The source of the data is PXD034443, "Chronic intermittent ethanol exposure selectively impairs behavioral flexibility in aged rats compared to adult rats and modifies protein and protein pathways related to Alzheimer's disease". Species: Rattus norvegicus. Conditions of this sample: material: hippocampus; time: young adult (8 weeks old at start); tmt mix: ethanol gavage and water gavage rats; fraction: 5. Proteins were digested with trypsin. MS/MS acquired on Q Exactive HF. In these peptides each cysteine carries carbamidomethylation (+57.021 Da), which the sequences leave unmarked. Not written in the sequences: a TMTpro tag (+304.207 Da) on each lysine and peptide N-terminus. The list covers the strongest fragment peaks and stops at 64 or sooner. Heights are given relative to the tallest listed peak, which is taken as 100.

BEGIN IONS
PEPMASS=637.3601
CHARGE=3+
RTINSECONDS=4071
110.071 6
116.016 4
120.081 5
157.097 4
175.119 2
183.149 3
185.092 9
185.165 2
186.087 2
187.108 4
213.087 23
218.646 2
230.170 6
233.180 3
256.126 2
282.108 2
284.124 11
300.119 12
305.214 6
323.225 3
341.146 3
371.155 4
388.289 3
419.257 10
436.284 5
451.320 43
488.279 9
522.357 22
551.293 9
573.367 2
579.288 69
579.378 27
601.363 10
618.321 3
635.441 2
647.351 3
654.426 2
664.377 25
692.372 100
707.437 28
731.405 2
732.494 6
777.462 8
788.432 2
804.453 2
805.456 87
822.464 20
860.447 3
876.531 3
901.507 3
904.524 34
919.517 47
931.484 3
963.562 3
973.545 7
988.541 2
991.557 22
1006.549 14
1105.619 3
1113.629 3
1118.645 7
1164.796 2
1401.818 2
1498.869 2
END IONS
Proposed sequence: NCIIVSPDAGGAK, high
Molecular formula: C70[13C]14H142N18[15N]4O25S; Theoretical neutral mass: 1909.0588 Da; Intensity explained: 86%; Bonds covered: 11 of 12; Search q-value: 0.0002; Precursor neutral mass: 1909.058 Da
Annotated peaks: [(692.372, "b3"), (805.456, "b4"), (579.288, "b2"), (919.517, "y7"), (451.320, "y1"), (904.524, "b5"), (707.437, "y5"), (579.378, "y3"), (664.377, "a3"), (213.087, "int(PD)"), (522.357, "y2"), (991.557, "b6"), (822.464, "y6"), (1006.549, "y8"), (300.119, "int(SPD)"), (284.124, "int(PDA)"), (419.257, "b1"), (551.293, "a2"), (185.092, "int(SP)"), (777.462, "a4"), (973.545, "b6-H2O"), (305.214, "intact tag"), (371.155, "int(SPDA)"), (187.108, "int(VS)"), (157.097, "int(SP-CO)"), (1105.619, "y9"), (901.507, "y7-H2O"), (876.531, "a5"), (341.146, "int(PDAG)"), (963.562, "a6"), (804.453, "y6-H2O"), (282.108, "int(SPD-H2O)"), (186.087, "int(AGG)"), (788.432, "b4-NH3"), (988.541, "y8-H2O")]